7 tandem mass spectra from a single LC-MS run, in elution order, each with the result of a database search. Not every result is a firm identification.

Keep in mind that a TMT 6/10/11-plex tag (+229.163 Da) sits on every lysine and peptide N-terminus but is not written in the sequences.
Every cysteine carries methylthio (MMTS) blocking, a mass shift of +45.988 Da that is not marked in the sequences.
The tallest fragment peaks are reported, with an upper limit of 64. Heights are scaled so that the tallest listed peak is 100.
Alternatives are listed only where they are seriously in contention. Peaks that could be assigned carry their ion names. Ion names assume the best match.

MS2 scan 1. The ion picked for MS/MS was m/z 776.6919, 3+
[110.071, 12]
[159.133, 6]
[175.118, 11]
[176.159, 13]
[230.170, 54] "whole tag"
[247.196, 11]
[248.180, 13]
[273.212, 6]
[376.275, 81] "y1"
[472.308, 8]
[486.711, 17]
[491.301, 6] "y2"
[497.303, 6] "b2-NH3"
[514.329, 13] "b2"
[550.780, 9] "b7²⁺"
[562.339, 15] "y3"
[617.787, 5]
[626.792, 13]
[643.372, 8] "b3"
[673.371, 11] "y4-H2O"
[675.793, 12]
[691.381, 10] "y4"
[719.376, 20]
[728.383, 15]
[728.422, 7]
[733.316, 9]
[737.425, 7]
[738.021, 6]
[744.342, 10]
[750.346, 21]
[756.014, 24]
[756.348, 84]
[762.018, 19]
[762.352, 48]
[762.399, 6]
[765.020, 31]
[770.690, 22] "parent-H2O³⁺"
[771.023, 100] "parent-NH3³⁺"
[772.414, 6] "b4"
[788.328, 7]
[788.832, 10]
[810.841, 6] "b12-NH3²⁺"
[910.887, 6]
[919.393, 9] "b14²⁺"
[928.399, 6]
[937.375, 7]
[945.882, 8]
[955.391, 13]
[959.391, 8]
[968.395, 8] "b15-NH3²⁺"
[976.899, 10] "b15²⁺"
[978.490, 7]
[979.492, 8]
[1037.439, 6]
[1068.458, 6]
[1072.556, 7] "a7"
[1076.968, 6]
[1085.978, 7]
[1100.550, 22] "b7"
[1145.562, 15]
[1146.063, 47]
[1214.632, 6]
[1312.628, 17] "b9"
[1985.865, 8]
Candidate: QREEQAEPDGTEEADK with a calcium ion in place of two protons (+37.947 Da) (unlocalised) (confidence 0.90)

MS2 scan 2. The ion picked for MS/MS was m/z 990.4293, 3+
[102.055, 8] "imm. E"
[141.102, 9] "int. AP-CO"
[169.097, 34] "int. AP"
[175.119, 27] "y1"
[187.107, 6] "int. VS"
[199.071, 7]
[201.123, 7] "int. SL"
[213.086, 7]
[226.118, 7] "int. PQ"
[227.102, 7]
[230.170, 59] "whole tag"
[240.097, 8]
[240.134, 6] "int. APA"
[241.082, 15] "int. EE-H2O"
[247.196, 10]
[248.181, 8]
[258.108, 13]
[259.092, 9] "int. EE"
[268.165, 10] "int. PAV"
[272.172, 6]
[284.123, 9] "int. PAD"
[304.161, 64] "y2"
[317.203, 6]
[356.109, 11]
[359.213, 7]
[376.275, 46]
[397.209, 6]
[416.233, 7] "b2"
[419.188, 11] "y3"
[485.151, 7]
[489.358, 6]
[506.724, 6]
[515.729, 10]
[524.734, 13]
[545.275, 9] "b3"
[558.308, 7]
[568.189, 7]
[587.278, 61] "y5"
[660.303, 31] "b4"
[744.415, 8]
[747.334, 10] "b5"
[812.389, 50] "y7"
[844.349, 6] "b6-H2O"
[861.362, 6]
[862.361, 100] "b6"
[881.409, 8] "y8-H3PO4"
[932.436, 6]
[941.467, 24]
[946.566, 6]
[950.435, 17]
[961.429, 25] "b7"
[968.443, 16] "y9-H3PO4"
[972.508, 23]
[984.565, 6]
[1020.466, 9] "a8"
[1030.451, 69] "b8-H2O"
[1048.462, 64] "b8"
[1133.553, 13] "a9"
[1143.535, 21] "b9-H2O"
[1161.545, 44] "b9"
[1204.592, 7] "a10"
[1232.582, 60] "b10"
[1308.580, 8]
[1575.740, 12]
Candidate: GEEDSDVSLAPAVQQM[+15.9949]SS[+79.9663]PQPADER at M+1 (confidence 0.85)

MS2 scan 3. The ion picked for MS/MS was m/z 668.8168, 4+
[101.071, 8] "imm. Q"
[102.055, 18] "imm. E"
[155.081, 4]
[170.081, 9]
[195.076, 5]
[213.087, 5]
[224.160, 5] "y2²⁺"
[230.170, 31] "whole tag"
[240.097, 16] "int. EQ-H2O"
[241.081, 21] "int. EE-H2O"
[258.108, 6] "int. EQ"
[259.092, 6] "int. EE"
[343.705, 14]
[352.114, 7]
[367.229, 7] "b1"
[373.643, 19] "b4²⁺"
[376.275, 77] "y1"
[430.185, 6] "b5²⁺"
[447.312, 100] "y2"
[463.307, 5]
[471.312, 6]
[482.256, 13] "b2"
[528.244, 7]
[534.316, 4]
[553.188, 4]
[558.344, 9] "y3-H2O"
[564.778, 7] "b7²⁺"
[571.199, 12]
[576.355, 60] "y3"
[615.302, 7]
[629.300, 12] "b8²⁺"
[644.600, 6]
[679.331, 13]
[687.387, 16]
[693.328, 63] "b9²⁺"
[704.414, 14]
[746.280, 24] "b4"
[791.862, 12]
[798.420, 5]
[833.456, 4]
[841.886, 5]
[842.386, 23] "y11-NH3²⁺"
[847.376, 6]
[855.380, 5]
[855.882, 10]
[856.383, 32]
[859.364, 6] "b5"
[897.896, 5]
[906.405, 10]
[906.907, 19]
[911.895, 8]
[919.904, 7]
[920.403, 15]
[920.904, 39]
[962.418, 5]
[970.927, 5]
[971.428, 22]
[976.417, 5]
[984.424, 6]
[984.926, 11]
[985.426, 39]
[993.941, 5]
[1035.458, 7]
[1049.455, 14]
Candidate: HDCDLLREQYE[+14.0157]EEM[+15.9949]EAK (confidence 0.30); else HDCDLLREQYEE[+14.0157]EM[+15.9949]EAK (confidence 0.30); else HDCDLLREQYEEE[+14.0157]M[+15.9949]EAK (confidence 0.30)
Positional isomers that this scan does not fully resolve.

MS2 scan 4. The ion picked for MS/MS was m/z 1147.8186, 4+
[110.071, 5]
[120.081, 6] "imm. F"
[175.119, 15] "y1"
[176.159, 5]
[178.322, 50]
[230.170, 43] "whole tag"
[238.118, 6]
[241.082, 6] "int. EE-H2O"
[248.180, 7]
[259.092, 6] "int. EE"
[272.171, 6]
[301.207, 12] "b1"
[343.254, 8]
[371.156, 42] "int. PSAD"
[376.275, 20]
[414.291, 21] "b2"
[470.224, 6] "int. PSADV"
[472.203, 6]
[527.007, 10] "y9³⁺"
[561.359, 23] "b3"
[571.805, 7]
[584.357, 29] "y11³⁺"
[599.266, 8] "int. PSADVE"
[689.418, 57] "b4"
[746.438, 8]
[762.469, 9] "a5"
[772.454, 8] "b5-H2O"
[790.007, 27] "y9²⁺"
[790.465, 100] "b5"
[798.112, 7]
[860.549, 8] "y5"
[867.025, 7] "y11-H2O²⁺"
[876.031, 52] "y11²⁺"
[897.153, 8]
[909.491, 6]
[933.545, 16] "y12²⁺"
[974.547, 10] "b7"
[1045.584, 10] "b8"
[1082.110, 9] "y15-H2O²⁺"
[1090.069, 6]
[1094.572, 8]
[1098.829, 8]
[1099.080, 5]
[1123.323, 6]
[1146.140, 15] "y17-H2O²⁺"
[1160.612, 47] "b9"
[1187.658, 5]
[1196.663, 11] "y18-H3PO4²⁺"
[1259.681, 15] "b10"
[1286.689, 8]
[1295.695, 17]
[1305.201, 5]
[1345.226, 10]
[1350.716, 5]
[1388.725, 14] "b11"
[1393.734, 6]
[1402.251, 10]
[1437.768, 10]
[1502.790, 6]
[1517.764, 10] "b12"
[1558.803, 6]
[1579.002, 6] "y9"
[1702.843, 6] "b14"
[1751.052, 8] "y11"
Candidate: ALFQTPSADVEEANVS[+79.9663]ET[+79.9663]GASVEN[+0.9840]GDKTFISQLKR at M+1 (confidence 0.90)

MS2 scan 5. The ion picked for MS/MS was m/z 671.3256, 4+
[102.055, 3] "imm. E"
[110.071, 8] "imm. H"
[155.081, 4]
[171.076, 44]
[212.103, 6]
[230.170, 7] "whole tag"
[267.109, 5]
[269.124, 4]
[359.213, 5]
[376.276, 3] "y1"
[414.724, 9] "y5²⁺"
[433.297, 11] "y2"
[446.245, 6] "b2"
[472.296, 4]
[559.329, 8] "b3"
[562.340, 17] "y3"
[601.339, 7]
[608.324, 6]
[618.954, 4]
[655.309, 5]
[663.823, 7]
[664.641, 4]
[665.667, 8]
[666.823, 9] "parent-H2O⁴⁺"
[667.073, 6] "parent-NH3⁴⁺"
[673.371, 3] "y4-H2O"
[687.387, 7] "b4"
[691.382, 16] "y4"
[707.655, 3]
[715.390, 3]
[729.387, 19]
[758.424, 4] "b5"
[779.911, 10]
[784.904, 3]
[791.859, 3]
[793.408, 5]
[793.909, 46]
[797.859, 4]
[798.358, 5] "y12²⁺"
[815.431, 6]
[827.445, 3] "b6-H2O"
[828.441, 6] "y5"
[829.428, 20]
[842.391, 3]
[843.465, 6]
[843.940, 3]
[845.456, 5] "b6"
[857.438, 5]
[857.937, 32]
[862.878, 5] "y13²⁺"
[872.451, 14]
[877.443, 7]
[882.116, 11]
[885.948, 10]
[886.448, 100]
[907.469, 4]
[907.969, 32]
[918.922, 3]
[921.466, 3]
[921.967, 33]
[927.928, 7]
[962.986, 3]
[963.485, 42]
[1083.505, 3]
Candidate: SELQASLEEAEASLEHEEGK plus a calcium ion in place of two protons (+37.947 Da), site not determined (confidence 0.90)

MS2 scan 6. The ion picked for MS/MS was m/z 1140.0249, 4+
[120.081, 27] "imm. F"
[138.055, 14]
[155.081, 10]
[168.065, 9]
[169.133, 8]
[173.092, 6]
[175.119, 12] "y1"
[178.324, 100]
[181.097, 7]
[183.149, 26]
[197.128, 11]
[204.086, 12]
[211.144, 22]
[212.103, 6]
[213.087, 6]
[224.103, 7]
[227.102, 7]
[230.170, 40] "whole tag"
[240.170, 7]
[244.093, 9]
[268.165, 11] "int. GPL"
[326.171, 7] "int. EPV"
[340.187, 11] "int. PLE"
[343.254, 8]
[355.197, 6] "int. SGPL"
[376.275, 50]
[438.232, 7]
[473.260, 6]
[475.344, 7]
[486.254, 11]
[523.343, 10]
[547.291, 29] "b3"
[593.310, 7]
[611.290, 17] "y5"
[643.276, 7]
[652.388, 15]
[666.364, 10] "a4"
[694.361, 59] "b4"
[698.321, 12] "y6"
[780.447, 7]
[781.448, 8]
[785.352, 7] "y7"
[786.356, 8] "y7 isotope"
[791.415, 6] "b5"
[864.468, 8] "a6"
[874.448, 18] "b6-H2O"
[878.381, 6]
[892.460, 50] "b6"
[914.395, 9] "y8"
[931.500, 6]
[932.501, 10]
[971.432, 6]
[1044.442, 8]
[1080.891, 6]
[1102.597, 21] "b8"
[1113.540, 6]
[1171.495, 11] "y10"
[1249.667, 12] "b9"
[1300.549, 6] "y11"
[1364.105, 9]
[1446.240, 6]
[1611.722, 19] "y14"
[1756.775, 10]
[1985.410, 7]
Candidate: TSEFPTPLFSGPLEPVACGSVISEGS[+79.9663]PLTEQEESSPSHDR at M+1 (confidence 0.30); else TSEFPTPLFSGPLEPVACGS[+79.9663]VISEGSPLTEQEESSPSHDR at M+1 (confidence 0.20); else TSEFPTPLFSGPLEPVACGSVIS[+79.9663]EGSPLTEQEESSPSHDR at M+1 (confidence 0.20); else TSEFPTPLFS[+79.9663]GPLEPVACGSVISEGSPLTEQEESSPSHDR at M+1 (confidence 0.20)
Positional isomers that this scan does not fully resolve.

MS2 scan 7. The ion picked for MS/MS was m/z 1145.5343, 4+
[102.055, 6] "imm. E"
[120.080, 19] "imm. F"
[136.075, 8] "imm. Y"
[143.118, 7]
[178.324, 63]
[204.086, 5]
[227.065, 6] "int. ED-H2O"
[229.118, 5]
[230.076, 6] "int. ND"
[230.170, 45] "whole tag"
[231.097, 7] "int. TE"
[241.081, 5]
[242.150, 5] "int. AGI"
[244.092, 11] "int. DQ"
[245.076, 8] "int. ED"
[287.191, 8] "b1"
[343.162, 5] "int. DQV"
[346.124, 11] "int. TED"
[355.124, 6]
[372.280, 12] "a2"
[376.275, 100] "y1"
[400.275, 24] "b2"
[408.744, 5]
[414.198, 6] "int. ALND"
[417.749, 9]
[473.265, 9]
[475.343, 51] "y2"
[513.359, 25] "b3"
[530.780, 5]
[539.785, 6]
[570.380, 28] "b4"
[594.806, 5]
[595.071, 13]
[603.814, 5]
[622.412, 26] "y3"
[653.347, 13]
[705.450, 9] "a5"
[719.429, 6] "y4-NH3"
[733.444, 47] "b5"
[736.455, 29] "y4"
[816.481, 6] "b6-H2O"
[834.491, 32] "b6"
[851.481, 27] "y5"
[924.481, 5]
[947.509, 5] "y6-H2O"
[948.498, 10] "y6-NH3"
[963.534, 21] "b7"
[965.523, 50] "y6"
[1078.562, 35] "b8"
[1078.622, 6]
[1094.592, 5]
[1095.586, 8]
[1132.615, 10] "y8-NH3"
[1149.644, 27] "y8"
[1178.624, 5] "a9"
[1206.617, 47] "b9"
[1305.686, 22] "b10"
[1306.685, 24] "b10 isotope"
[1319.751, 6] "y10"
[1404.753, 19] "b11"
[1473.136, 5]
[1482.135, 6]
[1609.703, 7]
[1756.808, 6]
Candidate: GILGYTEDQVVSCDFNSNSHS[+79.9663]STFDAGAGIALNDNFVK at M+2 (confidence 0.20); else GILGYTEDQVVSCDFNSNSHSS[+79.9663]TFDAGAGIALNDNFVK at M+2 (confidence 0.20); else GILGYTEDQVVSCDFNSNS[+79.9663]HSSTFDAGAGIALNDNFVK at M+2 (confidence 0.20); else GILGYTEDQVVSCDFNS[+79.9663]NSHSSTFDAGAGIALNDNFVK at M+2 (confidence 0.20)
Positional isomers that this scan does not fully resolve.

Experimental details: The sample material stems from Mus musculus. Recorded for this sample: strain: C57BL/6J; material: quadriceps muscle; extract: TiO2 phosphopeptide enrichment (acetyl-lysine flow-through); sex: female; mixed groups: young, aged, aged + Corylin, pooled reference. Proteins were proteolysed with trypsin. The mass spectrometer used for acquisition was Orbitrap Fusion Lumos.